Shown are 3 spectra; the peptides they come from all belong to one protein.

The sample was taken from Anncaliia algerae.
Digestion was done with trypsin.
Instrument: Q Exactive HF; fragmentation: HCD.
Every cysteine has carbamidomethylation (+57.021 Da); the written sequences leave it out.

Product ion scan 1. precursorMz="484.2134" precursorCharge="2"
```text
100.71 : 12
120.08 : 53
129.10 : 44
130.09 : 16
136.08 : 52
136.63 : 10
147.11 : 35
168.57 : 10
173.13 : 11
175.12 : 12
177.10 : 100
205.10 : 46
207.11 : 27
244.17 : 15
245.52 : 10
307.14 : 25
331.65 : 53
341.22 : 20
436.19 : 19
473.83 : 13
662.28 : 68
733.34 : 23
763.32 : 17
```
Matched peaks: 147.11 = y1 +K; 307.14 = y2 +C; 436.19 = y3 +E; 662.28 = y5 +PE; 331.65 = y5(2+); 763.32 = y6 +T; 205.10 = b2 +GF; 129.10 = y1-H2O; 130.09 = y1-NH3; 177.10 = a2; 120.08 = imm. F
Suggested sequence: GFTPEECK (0.99)

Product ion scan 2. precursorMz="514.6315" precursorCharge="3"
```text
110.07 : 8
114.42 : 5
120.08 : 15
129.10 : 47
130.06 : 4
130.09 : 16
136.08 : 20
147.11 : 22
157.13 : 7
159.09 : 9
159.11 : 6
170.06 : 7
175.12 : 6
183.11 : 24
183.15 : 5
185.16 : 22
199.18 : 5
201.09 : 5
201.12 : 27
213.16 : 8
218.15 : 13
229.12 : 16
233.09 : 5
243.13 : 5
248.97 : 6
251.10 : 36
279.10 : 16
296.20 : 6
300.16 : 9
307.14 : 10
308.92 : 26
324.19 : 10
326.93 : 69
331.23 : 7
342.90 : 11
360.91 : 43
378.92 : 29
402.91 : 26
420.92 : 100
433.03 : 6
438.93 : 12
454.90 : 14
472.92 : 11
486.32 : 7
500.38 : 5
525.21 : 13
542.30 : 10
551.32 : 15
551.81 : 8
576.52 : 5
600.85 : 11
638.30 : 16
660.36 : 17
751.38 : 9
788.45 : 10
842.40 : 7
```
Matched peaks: 147.11 = y1 +K; 218.15 = y2 +A; 331.23 = y3 +I; 660.36 = y6 +AEE; 788.45 = y7 +K; 551.32 = y10(2+) +EAI; 600.85 = y11(2+) +V; 229.12 = b2 +EV; 129.10 = y1-H2O; 130.09 = y1-NH3; 542.30 = y10-H2O(2+); 324.19 = b3-H2O; 201.12 = a2
Suggested sequence: EVIVEAIKAEEIAK (0.99)

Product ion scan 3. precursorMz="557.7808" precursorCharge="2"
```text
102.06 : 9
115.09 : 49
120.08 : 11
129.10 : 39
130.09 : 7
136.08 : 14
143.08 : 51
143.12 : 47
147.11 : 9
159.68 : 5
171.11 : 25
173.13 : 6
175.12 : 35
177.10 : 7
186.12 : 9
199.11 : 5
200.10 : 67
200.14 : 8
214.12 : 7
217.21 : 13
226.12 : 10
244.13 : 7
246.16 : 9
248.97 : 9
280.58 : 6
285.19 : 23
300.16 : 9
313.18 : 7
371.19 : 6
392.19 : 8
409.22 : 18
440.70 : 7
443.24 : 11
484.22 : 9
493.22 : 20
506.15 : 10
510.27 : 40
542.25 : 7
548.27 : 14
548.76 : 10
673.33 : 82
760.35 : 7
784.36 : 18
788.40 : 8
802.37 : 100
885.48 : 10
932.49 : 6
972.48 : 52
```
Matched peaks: 175.12 = y1 +R; 246.16 = y2 +A; 409.22 = y3 +Y; 510.27 = y4 +T; 673.33 = y5 +Y; 802.37 = y6 +E; 972.48 = y8 +GL; 143.08 = b2 +AA; 200.10 = b3 +G; 313.18 = b4 +L; 392.19 = y3-NH3; 784.36 = y6-H2O; 115.09 = a2; 285.19 = a4; 143.12 = internal-GL-CO; 171.11 = internal-GL; 300.16 = internal-GLE; 371.19 = internal-AGLE; 102.06 = imm. E; 136.08 = imm. Y
Suggested sequence: AAGLEYTYAR (0.99)

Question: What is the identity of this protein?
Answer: 60S ribosomal protein L13 (H312_00485, A0A059F406).

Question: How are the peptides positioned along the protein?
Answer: GFTPEECK (71-78), AAGLEYTYAR (79-88), EVIVEAIKAEEIAK (148-161).

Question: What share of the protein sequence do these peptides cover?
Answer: A total of 32 of 163 residues (20%).